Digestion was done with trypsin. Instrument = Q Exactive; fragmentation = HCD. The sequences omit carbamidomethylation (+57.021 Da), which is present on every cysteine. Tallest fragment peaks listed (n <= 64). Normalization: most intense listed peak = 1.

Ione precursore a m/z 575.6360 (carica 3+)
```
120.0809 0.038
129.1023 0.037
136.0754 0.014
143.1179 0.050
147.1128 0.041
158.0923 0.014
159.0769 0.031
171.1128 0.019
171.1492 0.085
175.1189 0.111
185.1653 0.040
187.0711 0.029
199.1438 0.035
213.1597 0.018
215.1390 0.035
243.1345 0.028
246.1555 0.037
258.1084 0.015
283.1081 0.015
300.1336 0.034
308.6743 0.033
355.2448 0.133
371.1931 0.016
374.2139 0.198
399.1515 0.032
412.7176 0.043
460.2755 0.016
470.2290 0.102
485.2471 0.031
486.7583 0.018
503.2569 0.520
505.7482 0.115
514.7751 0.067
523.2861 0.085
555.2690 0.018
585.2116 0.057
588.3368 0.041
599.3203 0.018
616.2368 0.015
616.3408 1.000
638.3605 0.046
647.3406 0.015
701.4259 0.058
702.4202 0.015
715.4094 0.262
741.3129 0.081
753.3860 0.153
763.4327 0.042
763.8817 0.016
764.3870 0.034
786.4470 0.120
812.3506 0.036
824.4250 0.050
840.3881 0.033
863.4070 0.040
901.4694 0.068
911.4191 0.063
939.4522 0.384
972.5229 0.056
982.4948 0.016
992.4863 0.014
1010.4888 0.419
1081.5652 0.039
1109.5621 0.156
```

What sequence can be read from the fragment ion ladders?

The precursor ion (m/z 575.6360, charge 3+) has a neutral mass of 1723.886 Da.

From the C-terminus, the y series, with water plus one proton (19.018) as its origin:
y1 175.1189: +156.1011 = R
y2 246.1555: +71.0366 = A
y3 374.2139: +128.0584 = Q
y4 503.2569: +129.0430 = E
y5 616.3408: +113.0839 = L/I
y6 715.4094: +99.0686 = V
y7 786.4470: +71.0376 = A
y8 901.4694: +115.0224 = D
Beyond the last y ion, up to the whole peptide (MH+): 823.42 = a gap, not read here

Reading from the N-terminal end, the b series starts at a proton (1.007):
b2 199.1438: +198.1365 = tentatively V + V
b3 355.2448: +156.1010 = R
b? 638.3605: +283.1157 = a gap that may be P + W (this step gives no order)
b? 753.3860: +115.0255 = D
b? 824.4250: +71.0390 = A
b? 939.4522: +115.0272 = D
b? 1010.4888: +71.0366 = A
b? 1109.5621: +99.0733 = V

These singly charged ions give only part of the sequence: [198.1365]R[283.1157]DADAVLEQAR. Leu and Ile weigh the same, so both are written L.

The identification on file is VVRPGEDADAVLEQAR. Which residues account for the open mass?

198.1365 = VV (calculated 198.137)
283.1157 = PGE (calculated 283.117)
Whole peptide: calculated 1723.885 Da, measured 1723.886.

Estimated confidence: 0.99
Fragment matches: {"int. AV-CO": 143.1179, "y1-NH3": 158.0923, "int. GE-CO": 159.0769, "int. AV": 171.1128, "a2": 171.1492, "y1": 175.1189, "int. VL-CO": 185.1653, "int. GE": 187.0711, "b2": 199.1438, "int. VL": 213.1597, "int. LE-CO": 215.1390, "int. LE": 243.1345, "y2": 246.1555, "int. EQ": 258.1084, "y5 2+": 308.6743, "b3": 355.2448, "int. LEQ": 371.1931, "y3": 374.2139, "int. PGED": 399.1515, "b8 2+": 412.7176, "b9 2+": 470.2290, "y4-H2O": 485.2471, "y9 2+": 486.7583, "y4": 503.2569, "b10 2+": 505.7482, "int. PGEDAD": 585.2116, "y5-NH3": 599.3203, "y5": 616.3408, "b6": 638.3605, "y6": 715.4094, "b7": 753.3860, "y14 2+": 763.8817, "y7": 786.4470, "b8": 824.4250, "y8": 901.4694, "b9": 939.4522, "a10": 982.4948, "b10-H2O": 992.4863, "b10": 1010.4888, "a11": 1081.5652, "b11": 1109.5621}